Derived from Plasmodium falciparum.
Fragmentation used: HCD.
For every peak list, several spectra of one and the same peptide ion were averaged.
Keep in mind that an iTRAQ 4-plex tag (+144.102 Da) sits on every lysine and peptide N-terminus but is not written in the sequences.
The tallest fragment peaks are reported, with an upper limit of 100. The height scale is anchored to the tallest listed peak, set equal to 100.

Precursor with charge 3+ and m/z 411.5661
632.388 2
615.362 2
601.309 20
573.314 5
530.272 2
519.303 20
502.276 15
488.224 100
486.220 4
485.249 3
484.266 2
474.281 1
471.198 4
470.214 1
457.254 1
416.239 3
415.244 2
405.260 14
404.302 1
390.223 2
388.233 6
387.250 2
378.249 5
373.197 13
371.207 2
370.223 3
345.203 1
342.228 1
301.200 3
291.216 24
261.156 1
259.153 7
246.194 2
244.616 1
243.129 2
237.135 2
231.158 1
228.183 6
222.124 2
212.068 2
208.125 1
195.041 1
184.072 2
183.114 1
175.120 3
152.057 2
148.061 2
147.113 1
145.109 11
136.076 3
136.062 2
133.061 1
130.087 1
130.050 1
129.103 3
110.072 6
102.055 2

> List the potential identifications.
NNDLINNK
Confidence in the match: 99%

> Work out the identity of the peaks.
145.109	tag ion
231.158	a1
259.153	b1
291.216	y1
345.203	a2
373.197	b2
387.250	y2-H2O
388.233	y2-NH3
405.260	y2
470.214	b3-H2O
471.198	b3-NH3
488.224	b3
502.276	y3-NH3
519.303	y3
573.314	a4
601.309	b4
615.362	y4-NH3
632.388	y4

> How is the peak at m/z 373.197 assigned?
The peak at m/z 373.197 is assigned to b2, which represents the first 2 residues (NN), charge 1+.

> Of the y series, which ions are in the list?
y1, y2, y3 and y4.